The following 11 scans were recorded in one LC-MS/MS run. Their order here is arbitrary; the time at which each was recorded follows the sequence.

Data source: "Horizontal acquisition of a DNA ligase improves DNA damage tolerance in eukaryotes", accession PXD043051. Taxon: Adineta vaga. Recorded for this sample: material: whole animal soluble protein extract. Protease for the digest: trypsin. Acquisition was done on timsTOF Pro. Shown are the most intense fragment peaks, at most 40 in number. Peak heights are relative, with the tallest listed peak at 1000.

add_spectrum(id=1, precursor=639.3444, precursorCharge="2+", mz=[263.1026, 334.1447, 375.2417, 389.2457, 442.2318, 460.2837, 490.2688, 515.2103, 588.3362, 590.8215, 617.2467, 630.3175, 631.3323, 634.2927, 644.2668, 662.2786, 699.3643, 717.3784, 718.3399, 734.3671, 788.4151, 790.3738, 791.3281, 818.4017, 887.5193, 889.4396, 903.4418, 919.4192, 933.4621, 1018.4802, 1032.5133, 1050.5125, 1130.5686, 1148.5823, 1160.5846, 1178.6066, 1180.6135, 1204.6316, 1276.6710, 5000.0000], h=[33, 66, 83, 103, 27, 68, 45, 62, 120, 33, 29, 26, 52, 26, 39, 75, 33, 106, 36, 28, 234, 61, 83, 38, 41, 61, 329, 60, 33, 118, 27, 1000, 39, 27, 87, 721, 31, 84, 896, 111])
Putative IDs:
1) VKFDAEQAELK: 0.99
Identified fragments: int FD = 263.1026; b_3 = 375.2417; y_3 = 389.2457; int QAEL = 442.2318; y_4 = 460.2837; b_4 = 490.2688; y_5 = 588.3362; y_6-H2O = 699.3643; y_6 = 717.3784; y_7 = 788.4151; b_7 = 818.4017; b_8 = 889.4396; y_8 = 903.4418; b_9 = 1018.4802; y_9-H2O = 1032.5133; y_9 = 1050.5125; y_10-H2O = 1160.5846; y_10 = 1178.6066
Elution time: 30.0 minutes

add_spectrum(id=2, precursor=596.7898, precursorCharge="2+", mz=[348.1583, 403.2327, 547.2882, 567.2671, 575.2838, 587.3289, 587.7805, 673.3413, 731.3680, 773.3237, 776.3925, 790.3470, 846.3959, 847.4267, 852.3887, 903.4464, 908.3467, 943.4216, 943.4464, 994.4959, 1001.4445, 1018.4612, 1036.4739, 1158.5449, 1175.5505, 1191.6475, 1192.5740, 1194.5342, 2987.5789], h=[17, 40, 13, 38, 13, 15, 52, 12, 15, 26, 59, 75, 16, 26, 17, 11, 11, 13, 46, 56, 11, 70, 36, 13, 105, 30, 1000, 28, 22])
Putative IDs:
1) RPSYGNDLDR: 0.99
Identified fragments: y_3 = 403.2327; prec-H2O++ = 587.7805; b_7-NH3 = 773.3237; b_7 = 790.3470; y_7 = 852.3887; b_8 = 903.4464; b_9-NH3 = 1001.4445; b_9 = 1018.4612; y_9 = 1036.4739; prec = 1192.5740
Elution time: 10.2 minutes

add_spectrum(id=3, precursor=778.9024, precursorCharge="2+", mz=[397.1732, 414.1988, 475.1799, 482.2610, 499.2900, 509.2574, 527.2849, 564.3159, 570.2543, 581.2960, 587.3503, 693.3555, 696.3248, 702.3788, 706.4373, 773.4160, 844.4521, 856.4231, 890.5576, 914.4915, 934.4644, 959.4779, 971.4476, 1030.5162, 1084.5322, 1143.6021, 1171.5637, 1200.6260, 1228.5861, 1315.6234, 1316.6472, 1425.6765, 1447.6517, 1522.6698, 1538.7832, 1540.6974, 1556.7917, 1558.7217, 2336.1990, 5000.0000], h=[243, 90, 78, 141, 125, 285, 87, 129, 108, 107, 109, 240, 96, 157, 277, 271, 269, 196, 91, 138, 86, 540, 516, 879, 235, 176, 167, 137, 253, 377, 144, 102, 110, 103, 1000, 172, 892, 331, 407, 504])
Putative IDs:
1) QLDGLADAADEIGIR: 0.99
Identified fragments: b_4-NH3 = 397.1732; b_4 = 414.1988; a_5 = 499.2900; b_5 = 527.2849; b_6-NH3 = 581.2960; y_5 = 587.3503; b_7-NH3 = 696.3248; y_6 = 702.3788; y_7 = 773.4160; y_8 = 844.4521; y_9 = 959.4779; y_10 = 1030.5162; y_11 = 1143.6021; y_12 = 1200.6260; prec = 1556.7917
Elution time: 70.5 minutes

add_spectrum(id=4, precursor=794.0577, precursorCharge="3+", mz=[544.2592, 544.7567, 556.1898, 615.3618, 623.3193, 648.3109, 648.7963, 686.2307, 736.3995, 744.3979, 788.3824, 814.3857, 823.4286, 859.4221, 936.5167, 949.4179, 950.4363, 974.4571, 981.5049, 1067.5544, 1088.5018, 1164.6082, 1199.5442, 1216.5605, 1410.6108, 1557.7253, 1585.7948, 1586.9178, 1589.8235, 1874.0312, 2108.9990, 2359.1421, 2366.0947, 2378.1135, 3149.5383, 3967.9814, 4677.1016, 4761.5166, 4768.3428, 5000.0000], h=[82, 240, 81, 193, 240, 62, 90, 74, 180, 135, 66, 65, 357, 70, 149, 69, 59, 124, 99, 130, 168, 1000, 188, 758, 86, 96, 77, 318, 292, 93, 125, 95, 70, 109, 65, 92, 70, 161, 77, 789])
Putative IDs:
1) RLPFTEDNDQPMLSLFNGTGK: 0.98
Identified fragments: b_9++ = 544.7567; b_5 = 615.3618; y_6 = 623.3193; b_11-H2O++ = 648.3109; b_11-NH3++ = 648.7963; y_7 = 736.3995; b_6 = 744.3979; prec-NH3+++ = 788.3824; y_8 = 823.4286; b_7 = 859.4221; y_9 = 936.5167; y_10 = 1067.5544; b_9 = 1088.5018; y_11 = 1164.6082; b_10-NH3 = 1199.5442; b_10 = 1216.5605; b_13 = 1557.7253
Elution time: 79.1 minutes

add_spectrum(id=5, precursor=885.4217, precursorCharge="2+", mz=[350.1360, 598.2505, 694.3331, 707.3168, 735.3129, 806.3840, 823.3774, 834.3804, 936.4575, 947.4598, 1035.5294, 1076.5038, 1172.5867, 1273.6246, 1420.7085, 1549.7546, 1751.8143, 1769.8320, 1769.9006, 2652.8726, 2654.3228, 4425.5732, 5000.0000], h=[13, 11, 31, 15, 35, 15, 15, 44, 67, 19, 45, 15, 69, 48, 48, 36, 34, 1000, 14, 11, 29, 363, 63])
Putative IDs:
1) GYEFTHVLEWFADR: 0.99
Identified fragments: b_3 = 350.1360; b_5 = 598.2505; y_5 = 694.3331; a_6 = 707.3168; b_6 = 735.3129; a_7 = 806.3840; y_6 = 823.3774; b_7 = 834.3804; y_7 = 936.4575; b_8 = 947.4598; y_8 = 1035.5294; b_9 = 1076.5038; y_9 = 1172.5867; y_10 = 1273.6246; y_11 = 1420.7085; y_12 = 1549.7546; prec = 1769.8320
Elution time: 86.0 minutes

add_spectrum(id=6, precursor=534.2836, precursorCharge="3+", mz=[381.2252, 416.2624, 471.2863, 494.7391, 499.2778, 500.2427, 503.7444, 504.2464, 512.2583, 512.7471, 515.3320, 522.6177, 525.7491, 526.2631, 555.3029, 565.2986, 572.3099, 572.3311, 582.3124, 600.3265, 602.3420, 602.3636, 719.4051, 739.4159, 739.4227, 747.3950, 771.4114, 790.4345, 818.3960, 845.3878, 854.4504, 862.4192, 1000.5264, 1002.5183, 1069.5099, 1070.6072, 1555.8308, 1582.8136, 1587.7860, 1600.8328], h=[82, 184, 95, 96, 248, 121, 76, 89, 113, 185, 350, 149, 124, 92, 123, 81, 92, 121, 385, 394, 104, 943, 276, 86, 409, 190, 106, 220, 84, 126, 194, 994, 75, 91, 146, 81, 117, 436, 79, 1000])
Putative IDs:
1) RGWVTFDHSVQIR: 0.99
Identified fragments: y_3 = 416.2624; a_4 = 471.2863; b_4 = 499.2778; b_8++ = 500.2427; y_4 = 515.3320; a_5 = 572.3311; b_5-H2O = 582.3124; b_5 = 600.3265; y_5 = 602.3636; a_6 = 719.4051; y_6 = 739.4227; b_6 = 747.3950; b_7-NH3 = 845.3878; y_7 = 854.4504; b_7 = 862.4192; prec = 1600.8328
Elution time: 41.9 minutes

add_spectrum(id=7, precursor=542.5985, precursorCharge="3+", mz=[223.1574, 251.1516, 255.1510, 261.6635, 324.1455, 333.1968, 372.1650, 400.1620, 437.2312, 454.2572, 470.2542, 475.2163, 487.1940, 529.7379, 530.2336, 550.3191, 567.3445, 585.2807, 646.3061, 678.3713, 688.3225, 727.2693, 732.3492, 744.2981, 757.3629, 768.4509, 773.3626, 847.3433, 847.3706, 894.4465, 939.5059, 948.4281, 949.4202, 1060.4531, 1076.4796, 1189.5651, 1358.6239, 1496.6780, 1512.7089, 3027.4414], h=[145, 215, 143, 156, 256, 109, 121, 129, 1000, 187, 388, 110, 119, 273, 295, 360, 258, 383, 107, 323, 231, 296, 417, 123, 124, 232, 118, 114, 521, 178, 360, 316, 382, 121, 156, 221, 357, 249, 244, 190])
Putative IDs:
1) LHWLQTDFDHWK: 0.99
Identified fragments: a_2 = 223.1574; b_2 = 251.1516; int HW = 324.1455; y_2 = 333.1968; int FDH = 400.1620; b_3 = 437.2312; y_3 = 470.2542; y_8-H2O++ = 529.7379; y_8-NH3++ = 530.2336; b_4 = 550.3191; y_4 = 585.2807; b_5 = 678.3713; y_10++ = 688.3225; y_5 = 732.3492; y_6 = 847.3706; b_7 = 894.4465; y_7 = 948.4281; y_8 = 1076.4796; y_9 = 1189.5651; y_10-NH3 = 1358.6239; y_11 = 1512.7089
Elution time: 57.0 minutes

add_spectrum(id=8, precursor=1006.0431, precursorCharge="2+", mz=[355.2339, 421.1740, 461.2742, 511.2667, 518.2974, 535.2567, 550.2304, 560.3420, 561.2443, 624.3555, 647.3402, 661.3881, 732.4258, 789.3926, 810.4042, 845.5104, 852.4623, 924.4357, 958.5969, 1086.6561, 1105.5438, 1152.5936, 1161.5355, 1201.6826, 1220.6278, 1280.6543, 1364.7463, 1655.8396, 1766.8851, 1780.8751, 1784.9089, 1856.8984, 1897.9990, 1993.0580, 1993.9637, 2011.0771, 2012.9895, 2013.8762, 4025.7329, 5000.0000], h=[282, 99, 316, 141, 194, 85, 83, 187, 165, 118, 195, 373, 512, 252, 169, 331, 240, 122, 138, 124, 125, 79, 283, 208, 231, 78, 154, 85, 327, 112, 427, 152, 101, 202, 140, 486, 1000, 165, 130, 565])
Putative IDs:
1) LIQYEYDQLLATVSNLK: 0.99
Identified fragments: b_3 = 355.2339; int QYE = 421.1740; y_4 = 461.2742; b_4 = 518.2974; y_5 = 560.3420; b_5 = 647.3402; y_6 = 661.3881; y_7 = 732.4258; b_6 = 810.4042; y_8 = 845.5104; y_9 = 958.5969; y_10 = 1086.6561; y_11 = 1201.6826; y_12 = 1364.7463; y_15-H2O = 1766.8851; y_15 = 1784.9089; y_16 = 1897.9990; prec = 2011.0771
Elution time: 89.7 minutes

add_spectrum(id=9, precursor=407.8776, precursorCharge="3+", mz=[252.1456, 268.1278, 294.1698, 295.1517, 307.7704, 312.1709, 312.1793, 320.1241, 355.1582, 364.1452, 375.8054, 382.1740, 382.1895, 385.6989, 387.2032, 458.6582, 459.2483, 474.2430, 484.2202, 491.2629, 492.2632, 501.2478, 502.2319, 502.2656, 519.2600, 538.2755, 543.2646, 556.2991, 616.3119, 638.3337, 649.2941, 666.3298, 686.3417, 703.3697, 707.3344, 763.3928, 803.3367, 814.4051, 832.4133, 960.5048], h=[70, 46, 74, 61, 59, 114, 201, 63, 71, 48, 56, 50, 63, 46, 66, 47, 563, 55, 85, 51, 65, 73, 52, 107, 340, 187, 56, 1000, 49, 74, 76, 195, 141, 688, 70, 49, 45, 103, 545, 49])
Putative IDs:
1) FNKEFPFHR: 0.99
Identified fragments: y_2-H2O = 294.1698; y_2-NH3 = 295.1517; y_2 = 312.1793; b_6++ = 382.1895; y_3 = 459.2483; a_4 = 491.2629; b_4-H2O = 501.2478; b_4-NH3 = 502.2319; int KEFP = 502.2656; b_4 = 519.2600; y_4 = 556.2991; a_5 = 638.3337; b_5-NH3 = 649.2941; b_5 = 666.3298; y_5-NH3 = 686.3417; y_5 = 703.3697; y_6-H2O = 814.4051; y_6 = 832.4133; y_7 = 960.5048
Elution time: 25.8 minutes

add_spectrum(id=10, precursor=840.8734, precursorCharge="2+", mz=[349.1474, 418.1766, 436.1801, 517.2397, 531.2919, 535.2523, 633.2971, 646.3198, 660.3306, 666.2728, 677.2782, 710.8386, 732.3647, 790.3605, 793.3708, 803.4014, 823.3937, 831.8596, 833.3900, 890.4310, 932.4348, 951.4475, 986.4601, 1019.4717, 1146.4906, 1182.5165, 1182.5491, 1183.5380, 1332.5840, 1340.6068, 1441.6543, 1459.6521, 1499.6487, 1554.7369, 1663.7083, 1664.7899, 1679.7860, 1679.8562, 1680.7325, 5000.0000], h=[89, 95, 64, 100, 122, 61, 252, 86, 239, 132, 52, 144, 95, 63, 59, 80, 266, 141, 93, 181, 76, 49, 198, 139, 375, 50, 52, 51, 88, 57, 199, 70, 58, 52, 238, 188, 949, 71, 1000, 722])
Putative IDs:
1) YGQSVC[Carbamidomethyl]YYEAGVER: 0.99
Identified fragments: b_3 = 349.1474; b_4-H2O = 418.1766; b_4 = 436.1801; b_5-H2O = 517.2397; y_5 = 531.2919; b_5 = 535.2523; y_6 = 660.3306; b_6-H2O = 677.2782; y_7 = 823.3937; prec-H2O++ = 831.8596; y_8 = 986.4601; y_9 = 1146.4906; y_11 = 1332.5840; y_13-H2O = 1499.6487; prec = 1680.7325
Elution time: 38.3 minutes

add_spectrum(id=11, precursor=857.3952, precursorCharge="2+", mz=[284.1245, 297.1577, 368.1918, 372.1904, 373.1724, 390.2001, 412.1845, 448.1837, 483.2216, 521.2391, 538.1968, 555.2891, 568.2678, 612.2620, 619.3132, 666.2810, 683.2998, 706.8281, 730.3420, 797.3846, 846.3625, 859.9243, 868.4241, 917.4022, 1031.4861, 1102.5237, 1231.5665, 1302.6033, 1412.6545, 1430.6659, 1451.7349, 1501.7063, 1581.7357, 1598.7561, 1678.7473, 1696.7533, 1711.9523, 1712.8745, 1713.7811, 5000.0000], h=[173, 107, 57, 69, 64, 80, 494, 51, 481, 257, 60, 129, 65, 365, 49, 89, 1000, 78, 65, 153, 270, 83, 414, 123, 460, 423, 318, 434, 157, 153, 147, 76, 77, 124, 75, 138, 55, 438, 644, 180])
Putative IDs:
1) DPAQAEAYAIYMQDK: 0.99
Identified fragments: b_3 = 284.1245; int PAQ = 297.1577; int PAQA = 368.1918; y_3-H2O = 372.1904; y_3-NH3 = 373.1724; y_3 = 390.2001; b_4 = 412.1845; b_5 = 483.2216; y_4 = 521.2391; int YMQD = 538.1968; b_6 = 612.2620; b_7 = 683.2998; y_12-H2O++ = 706.8281; y_6 = 797.3846; b_8 = 846.3625; y_7 = 868.4241; b_9 = 917.4022; y_8 = 1031.4861; y_9 = 1102.5237; y_10 = 1231.5665; y_11 = 1302.6033; y_12-H2O = 1412.6545; y_12 = 1430.6659; y_13 = 1501.7063; y_14-NH3 = 1581.7357; y_14 = 1598.7561; prec = 1713.7811
Elution time: 57.9 minutes